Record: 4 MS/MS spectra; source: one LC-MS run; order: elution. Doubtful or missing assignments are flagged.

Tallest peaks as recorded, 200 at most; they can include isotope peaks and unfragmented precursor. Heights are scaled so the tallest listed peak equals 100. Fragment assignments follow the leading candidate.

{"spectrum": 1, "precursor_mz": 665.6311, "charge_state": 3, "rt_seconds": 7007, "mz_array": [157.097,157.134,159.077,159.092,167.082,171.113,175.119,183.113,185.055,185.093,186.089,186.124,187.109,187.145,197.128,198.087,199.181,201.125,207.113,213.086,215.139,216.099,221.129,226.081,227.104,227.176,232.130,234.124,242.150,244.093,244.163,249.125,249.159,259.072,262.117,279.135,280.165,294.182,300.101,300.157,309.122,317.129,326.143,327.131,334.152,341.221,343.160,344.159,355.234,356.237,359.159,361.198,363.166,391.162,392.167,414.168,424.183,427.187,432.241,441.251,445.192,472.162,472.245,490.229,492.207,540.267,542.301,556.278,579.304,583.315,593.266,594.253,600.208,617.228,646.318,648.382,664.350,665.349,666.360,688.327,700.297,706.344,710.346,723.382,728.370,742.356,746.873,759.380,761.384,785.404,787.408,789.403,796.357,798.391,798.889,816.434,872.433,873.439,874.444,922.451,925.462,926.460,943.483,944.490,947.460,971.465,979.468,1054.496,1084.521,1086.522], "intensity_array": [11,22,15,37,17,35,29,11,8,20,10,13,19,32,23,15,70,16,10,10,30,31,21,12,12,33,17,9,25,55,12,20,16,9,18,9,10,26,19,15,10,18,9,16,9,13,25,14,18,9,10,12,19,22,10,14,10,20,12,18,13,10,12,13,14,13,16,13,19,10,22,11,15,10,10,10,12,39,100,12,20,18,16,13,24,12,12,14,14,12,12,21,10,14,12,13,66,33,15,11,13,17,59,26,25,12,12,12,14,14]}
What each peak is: y2 +FK 294.18; y3 +F 441.25; y3(2+) 221.13; y4 +T 542.30; y5 +W 728.37; y7 +GS 872.43; y9 +DV 1086.52; b2 +QG 186.09; b3 +M 317.13; b4 +Q 445.19; b6 +N(+0.98)G 617.23; y6-NH3 798.39; b3-NH3 300.10; b6-NH3 600.21; imm W 159.09; y7 isotope 873.44; y7 2nd isotope 874.44
Suggested sequence: QGMQN(+0.98)GYQDVGSWTFFK selected as M+1, probable
Modifications: deamidation on N5; Neutral mass: 1993.871 Da (M+1 peak)

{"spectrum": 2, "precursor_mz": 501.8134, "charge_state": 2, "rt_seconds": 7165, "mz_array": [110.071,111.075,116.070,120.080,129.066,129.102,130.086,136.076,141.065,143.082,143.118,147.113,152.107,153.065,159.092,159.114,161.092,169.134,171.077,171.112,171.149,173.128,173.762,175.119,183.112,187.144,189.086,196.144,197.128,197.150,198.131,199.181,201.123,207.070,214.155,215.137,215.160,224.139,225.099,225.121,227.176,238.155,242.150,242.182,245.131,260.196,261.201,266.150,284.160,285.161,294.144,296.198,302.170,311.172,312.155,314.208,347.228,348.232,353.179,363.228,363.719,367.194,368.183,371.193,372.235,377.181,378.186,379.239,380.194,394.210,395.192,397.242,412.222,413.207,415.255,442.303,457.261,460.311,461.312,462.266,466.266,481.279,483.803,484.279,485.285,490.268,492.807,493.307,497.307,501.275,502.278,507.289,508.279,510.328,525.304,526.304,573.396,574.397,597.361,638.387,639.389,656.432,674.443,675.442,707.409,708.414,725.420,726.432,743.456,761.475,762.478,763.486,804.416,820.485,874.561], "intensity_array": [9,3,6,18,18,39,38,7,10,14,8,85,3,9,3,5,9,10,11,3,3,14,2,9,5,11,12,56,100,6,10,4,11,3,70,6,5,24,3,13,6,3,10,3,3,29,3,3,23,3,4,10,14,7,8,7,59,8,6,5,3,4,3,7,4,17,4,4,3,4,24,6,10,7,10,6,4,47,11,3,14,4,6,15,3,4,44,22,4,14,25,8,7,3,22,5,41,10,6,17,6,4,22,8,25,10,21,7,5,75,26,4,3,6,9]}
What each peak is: y1 +K 147.11; y2 +I 260.20; y3 +S 347.23; y4 +L 460.31; y5 +L 573.40; y6 +T 674.44; y7 +S 761.48; y8 +L 874.56; b2 +QL 242.15; y1-H2O 129.10; y1-NH3 130.09; y4-H2O 442.30; y6-H2O 656.43; y7-H2O(2+) 372.24; b2-H2O 224.14; b2-NH3 225.12; b3-H2O 311.17; b3-NH3 312.16; b4-H2O 412.22; b4-NH3 413.21; b5-H2O 525.30; b6-H2O 638.39; b7-H2O 725.42; a2 214.16; parent-H2O(2+) 492.81; ST-CO internal 161.09; ST-H2O internal 171.08; LS-CO internal 173.13; LS-H2O internal 183.11; TL-CO internal 187.14; ST internal 189.09; TL-H2O internal 197.13; LL-CO internal 199.18; LS internal 201.12; TL internal 215.14; LL internal 227.18; LST-H2O internal 284.16; LLS-H2O internal 296.20; LST internal 302.17; LLS internal 314.21; LSTL internal 415.26; TL-H2O internal isotope 198.13; a2 isotope 215.16; y2 isotope 261.20; LST-H2O internal isotope 285.16; y3 isotope 348.23; y4 isotope 461.31; parent-H2O(2+) isotope 493.31; b5-H2O isotope 526.30; y5 isotope 574.40; b6-H2O isotope 639.39; y6 isotope 675.44; y7 isotope 762.48; y7 2nd isotope 763.49
Suggested sequence: QLSTLLSIK, confident
Modifications: none; Mass error: +0.2 ppm; Neutral mass: 1001.612 Da

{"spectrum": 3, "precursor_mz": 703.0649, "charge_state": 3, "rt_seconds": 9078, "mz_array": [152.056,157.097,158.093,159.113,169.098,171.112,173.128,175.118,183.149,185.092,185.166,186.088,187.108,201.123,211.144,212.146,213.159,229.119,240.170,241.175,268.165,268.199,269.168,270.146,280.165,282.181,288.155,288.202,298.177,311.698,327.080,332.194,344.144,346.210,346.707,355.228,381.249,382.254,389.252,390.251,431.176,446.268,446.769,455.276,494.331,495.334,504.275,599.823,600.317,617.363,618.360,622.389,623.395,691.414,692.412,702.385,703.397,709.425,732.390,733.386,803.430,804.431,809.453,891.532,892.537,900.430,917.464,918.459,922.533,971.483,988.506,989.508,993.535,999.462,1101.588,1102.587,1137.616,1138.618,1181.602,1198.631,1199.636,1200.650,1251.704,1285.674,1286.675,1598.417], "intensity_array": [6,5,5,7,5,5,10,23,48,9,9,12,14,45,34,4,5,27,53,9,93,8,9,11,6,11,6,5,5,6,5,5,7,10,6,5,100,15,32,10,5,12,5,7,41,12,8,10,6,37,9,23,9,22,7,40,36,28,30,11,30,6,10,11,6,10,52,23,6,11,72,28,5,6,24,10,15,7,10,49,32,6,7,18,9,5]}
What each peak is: y1 +R 175.12; y2 +L 288.20; y3 +T 389.25; y4 +D 504.28; y5 +L 617.36; y6 +D 732.39; y7 +A 803.43; y8 +N 917.46; y9 +A 988.51; y10 +L 1101.59; y11 +P 1198.63; y11(2+) 599.82; y12 +S 1285.67; b2 +(+57.02)-PL 268.17; b3 +I 381.25; b4 +L 494.33; b5 +Q 622.39; b6 +S 709.43; y1-NH3 158.09; y8-NH3 900.43; y9-NH3 971.48; y11-NH3 1181.60; b6-H2O 691.41; b8-H2O 891.53; a2 240.17; SP-CO internal 157.10; SL-CO internal 173.13; PL-CO internal 183.15; SP internal 185.09; AN internal 186.09; SL internal 201.12; PL internal 211.14; DL internal 229.12; SLS-H2O internal 270.15; LSP-H2O internal 280.17; PLA internal 282.18; SLS internal 288.16; LSP internal 298.18; DLD internal 344.14; PL internal isotope 212.15; a2 isotope 241.18; b2 isotope 269.17; b3 isotope 382.25; b4 isotope 495.33; b5 isotope 623.40; b6-H2O isotope 692.41; y7 isotope 804.43; b8-H2O isotope 892.54; y9 isotope 989.51; y10 isotope 1102.59; y11 isotope 1199.64; y12 isotope 1286.68
Suggested sequence: (+57.02)-PLILQSLSPLANADLDTLR, likely
Neutral mass: 2106.173 Da

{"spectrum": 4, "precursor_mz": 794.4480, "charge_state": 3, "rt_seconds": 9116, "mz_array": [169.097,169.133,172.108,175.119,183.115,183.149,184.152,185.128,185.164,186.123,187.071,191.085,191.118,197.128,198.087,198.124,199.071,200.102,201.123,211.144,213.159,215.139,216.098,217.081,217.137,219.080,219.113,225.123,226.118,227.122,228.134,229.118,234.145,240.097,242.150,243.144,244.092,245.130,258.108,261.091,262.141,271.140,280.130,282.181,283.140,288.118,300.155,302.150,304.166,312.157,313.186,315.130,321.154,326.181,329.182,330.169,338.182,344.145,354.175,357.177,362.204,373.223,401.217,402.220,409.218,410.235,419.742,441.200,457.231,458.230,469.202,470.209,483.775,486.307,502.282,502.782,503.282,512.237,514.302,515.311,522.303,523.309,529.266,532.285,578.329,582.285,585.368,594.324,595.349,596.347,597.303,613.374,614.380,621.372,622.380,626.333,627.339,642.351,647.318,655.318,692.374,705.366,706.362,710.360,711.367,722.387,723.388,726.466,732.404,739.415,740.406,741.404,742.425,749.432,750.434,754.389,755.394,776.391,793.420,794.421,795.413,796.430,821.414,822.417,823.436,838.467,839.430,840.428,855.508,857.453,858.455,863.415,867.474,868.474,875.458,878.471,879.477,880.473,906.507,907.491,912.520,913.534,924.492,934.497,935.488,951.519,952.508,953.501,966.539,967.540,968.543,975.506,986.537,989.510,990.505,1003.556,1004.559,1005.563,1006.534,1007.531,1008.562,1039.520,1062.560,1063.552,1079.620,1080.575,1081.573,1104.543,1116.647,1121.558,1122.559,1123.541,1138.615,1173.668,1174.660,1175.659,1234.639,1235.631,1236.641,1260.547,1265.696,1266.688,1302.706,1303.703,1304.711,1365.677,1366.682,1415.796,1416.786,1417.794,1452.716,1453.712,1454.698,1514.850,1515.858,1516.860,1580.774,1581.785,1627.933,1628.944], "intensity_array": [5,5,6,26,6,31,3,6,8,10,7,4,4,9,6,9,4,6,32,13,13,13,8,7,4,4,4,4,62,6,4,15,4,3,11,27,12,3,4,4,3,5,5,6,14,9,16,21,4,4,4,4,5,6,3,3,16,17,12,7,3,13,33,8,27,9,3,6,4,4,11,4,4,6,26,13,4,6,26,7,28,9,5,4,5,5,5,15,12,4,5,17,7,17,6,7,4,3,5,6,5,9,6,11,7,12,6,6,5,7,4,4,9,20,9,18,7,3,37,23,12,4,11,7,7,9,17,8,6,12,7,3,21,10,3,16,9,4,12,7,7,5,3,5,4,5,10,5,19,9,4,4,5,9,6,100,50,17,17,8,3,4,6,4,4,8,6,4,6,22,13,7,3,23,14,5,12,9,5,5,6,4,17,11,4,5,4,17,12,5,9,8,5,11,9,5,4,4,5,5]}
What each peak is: y2 +DK 262.14; y4 +K(+57.02)F 594.32; y5 +Q 722.39; y7 +IA 906.51; y8 +P 1003.56; y8(2+) 502.28; y9 +L 1116.65; y10 +G 1173.67; y11 +E 1302.71; y12 +L 1415.80; y13 +V 1514.85; y14 +I 1627.93; b3 +AGP 226.12; b4 +Q 354.18; b7 +PGF 655.32; b8 +V 754.39; b9 +I 867.47; b10 +V 966.54; b11 +L 1079.62; b13 +EG 1265.70; y5-NH3 705.37; y6-NH3 776.39; y8-NH3 986.54; y10-H2O(2+) 578.33; y13-NH3(2+) 749.43; y15-NH3(2+) 855.51; a3 198.12; a4 326.18; PIA internal 282.18; GPQ internal 283.14; LEG internal 300.16; PGF internal 302.15; GFV internal 304.17; IAQ internal 313.19; PGFV internal 401.22; PGFVI internal 514.30; AQK(+57.02)F internal 532.29; PGFVIV internal 613.37; PQPGFV internal 626.33; PIAQK(+57.02)F internal 742.43; b3 isotope 227.12; PGFV internal isotope 402.22; y8(2+) isotope 502.78; y8(2+) 2nd isotope 503.28; PGFVIV internal isotope 614.38; PQPGFV internal isotope 627.34; y5-NH3 isotope 706.36; y5 isotope 723.39; b8 isotope 755.39; b9 isotope 868.47; b10 isotope 967.54; b10 2nd isotope 968.54; y8 isotope 1004.56; y8 2nd isotope 1005.56; y11 isotope 1303.70; y11 2nd isotope 1304.71; y13 isotope 1515.86; y13 2nd isotope 1516.86; y14 isotope 1628.94
Suggested sequence: AGPQPGFVIVLEGLPIAQK(+57.02)FDK, possible; or AGPQPGFVIVLEGLPIAQKFDK(+57.02), unlikely
Positional isomers that this scan does not fully resolve.
Neutral mass: 2380.322 Da

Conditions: Material from Cupriavidus metallidurans CH34 was analysed. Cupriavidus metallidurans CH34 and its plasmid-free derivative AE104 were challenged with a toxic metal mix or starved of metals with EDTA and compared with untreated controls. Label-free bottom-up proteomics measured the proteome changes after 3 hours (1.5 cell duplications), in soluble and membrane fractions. Ultrasonication, ultracentrifugation into soluble and membrane fractions, SP3 digestion with trypsin/Lys-C, C18 cleanup; 180 min nanoLC gradient, Orbitrap Exploris 480 with FAIMS, label-free. The peptides result from digestion with trypsin. MS2 spectra: HCD, acquired on Orbitrap Exploris 480.